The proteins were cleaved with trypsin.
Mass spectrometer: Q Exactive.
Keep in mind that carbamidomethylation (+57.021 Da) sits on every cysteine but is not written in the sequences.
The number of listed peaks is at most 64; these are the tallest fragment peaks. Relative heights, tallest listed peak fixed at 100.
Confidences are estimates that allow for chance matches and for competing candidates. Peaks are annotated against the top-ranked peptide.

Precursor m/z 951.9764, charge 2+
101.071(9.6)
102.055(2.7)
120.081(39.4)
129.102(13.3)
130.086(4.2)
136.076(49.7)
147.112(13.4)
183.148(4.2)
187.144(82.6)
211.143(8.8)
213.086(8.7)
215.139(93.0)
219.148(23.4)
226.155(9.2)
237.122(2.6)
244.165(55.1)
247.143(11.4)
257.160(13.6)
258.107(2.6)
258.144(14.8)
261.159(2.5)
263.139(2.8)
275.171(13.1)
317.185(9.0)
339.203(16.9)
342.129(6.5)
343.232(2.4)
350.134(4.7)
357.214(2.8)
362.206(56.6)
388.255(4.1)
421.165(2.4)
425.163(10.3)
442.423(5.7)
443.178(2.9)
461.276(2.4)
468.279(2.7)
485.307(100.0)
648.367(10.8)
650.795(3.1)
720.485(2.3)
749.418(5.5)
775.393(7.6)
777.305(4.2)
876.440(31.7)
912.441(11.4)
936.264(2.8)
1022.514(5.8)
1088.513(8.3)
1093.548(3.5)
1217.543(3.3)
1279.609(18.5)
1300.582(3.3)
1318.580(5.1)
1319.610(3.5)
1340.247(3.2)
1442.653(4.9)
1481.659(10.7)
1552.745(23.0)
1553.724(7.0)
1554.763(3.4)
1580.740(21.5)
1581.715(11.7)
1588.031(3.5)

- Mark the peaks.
  101.071: Imm-Q
102.055: Imm-E
120.081: Imm-F
129.102: y1-H2O
130.086: y1-NH3
136.076: Imm-Y
147.112: y1
183.148: internal PL-CO
187.144: a2
211.143: internal PL
215.139: b2
219.148: internal FV-CO
247.143: internal FV
257.160: y2-H2O
258.107: internal GEA
258.144: y2-NH3
261.159: internal IF
263.139: internal VY
275.171: y2
339.203: internal PLQ
350.134: internal YGE
362.206: b3
388.255: y3
461.276: b4
468.279: y4-NH3
485.307: y4
648.367: y5
749.418: y6
1022.514: y9
1093.548: y10
1279.609: y12

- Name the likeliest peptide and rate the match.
  TIFVYGEASGETYPLQK
Certainty: almost certain, 99%
Alternatives: none close